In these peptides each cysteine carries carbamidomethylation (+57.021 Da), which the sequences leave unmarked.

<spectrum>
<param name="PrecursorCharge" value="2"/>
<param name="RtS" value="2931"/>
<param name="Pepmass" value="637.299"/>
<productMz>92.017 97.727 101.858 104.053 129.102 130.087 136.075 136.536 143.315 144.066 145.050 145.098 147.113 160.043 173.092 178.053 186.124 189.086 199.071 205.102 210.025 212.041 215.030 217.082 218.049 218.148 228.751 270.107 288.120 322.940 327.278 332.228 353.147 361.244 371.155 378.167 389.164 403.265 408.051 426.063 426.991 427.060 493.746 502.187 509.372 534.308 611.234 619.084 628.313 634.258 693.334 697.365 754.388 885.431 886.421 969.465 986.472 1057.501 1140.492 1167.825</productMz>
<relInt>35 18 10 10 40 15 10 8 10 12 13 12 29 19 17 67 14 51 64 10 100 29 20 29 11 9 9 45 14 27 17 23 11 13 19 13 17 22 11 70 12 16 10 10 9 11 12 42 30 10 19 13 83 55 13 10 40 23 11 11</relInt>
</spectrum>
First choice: DTATMGYMAGKK
How sure: near certain
Monoisotopic mass: 1272.5842 Da
Explained intensity: 49%
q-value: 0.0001
Protein: Heat shock protein 83 (Hsp83, P02828)
Protein's organism: Drosophila melanogaster
Measured neutral mass: 1272.583 Da
Order taken from the database: D1-T2, G10-K11
Explained peaks: immonium M 104.053, y1-H2O 129.102, y1-NH3 130.087, immonium Y 136.075, int. TA-CO 145.098, y1 147.113, int. TA 173.092, int. GK 186.124, a2 189.086, b2-H2O 199.071, b2 217.082, b3-H2O 270.107, b3 288.120, y3 332.228, b4-H2O 371.155, b4 389.164, y4 403.265, y9++ 493.746, b5-H2O 502.187, y5 534.308, y6 697.365, y7 754.388, y8 885.431, y9-NH3 969.465, y9 986.472, y10 1057.501

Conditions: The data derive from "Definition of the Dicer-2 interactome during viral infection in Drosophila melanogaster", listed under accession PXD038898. The sample originates from Drosophila melanogaster. The sample: material: whole adult flies; extract: anti-GFP immunoprecipitate. Proteolytic enzyme: trypsin. The measurements were made on Q Exactive.